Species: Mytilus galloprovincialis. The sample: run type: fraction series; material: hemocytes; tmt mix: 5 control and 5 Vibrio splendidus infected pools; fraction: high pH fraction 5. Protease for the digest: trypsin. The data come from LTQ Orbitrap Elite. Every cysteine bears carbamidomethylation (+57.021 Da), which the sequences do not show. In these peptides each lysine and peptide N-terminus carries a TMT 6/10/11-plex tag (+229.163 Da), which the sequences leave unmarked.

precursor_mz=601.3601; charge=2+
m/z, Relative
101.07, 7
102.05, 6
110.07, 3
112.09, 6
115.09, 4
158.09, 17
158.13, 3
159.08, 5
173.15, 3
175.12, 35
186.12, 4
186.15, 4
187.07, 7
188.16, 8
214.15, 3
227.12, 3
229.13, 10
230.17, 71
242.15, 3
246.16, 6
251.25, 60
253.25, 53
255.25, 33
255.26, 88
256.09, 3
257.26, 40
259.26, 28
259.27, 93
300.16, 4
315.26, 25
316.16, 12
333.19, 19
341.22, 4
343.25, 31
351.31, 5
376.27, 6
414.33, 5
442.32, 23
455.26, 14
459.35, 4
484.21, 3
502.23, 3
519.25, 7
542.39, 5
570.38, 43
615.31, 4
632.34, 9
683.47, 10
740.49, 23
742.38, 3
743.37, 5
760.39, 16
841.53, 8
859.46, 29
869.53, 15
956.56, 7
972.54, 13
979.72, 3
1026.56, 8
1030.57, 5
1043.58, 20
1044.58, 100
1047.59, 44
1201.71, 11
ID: LVQLGESAR
Conf.: 99%
Modifications: only the fixed ones | Precursor error: +2.3 ppm | Share of listed intensity explained: 42% | Bonds covered: 8 of 8 | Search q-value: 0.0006
Fragment matches:
- 230.17: whole tag
- 570.38: b3
- 175.12: y1
- 343.25: b1
- 859.46: y8
- 315.26: a1
- 442.32: b2
- 740.49: b5
- 333.19: y3
- 158.09: y1-NH3
- 760.39: y7
- 869.53: b6
- 316.16: y3-NH3
- 1201.71: prec
- 683.47: b4
- 229.13: y2-NH3
- 632.34: y6
- 841.53: a6
- 519.25: y5
- 956.56: b7
- 101.07: imm Q
- 246.16: y2
- 102.05: imm E
- 112.09: imm R-NH3
- 542.39: a3
- 414.33: a2
- 743.37: y7-NH3
- 341.22: int. VQL
- 300.16: int. LGE
- 615.31: y6-NH3
- 742.38: y7-H2O
- 502.23: y5-NH3